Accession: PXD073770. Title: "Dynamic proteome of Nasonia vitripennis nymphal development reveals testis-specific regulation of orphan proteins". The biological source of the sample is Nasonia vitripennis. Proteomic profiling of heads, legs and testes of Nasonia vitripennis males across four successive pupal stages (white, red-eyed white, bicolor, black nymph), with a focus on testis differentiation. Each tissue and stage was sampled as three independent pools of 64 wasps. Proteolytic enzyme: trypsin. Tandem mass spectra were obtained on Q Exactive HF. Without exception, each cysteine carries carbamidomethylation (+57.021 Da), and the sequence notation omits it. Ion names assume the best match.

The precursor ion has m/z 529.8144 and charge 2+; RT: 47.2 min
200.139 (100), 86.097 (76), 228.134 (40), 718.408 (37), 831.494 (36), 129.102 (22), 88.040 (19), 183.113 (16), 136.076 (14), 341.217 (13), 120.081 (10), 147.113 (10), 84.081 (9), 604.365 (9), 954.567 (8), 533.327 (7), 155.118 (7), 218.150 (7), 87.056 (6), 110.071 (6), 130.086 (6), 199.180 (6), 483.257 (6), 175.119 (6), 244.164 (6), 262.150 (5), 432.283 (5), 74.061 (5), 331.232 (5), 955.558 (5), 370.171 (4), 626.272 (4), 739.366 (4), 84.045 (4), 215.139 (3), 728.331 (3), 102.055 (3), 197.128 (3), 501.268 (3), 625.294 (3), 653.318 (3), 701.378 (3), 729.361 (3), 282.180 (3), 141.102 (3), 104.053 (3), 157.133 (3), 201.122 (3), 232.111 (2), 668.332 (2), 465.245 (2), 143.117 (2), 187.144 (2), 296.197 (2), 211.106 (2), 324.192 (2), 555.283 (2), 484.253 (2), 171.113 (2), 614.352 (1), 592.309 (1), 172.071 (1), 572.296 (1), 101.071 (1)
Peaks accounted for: 147.113 = y1 +K, 218.150 = y2 +A, 331.232 = y3 +L, 432.283 = y4 +T, 533.327 = y5 +T, 604.365 = y6 +A, 718.408 = y7 +N, 831.494 = y8 +I, 228.134 = b2 +NL, 341.217 = b3 +I, 129.102 = y1-H2O, 130.086 = y1-NH3, 201.122 = y2-NH3, 701.378 = y7-NH3, 211.106 = b2-NH3, 324.192 = b3-NH3, 87.056 = a1, 200.139 = a2, 187.144 = internal TL-CO, 197.128 = internal TL-H2O, 215.139 = internal TL, 74.061 = T immonium, 84.081 = K-NH3 immonium, 86.097 = L/I immonium
Top hit: NLINATTLAK (confident, 99%)
Modifications: none
Molecular formula: C46H83N13O15
Monoisotopic mass: 1057.6132 Da
Mass error: +1.0 ppm
Bond coverage: 8 of 9
Taxon: Nasonia vitripennis
Order taken from the database: N1-L2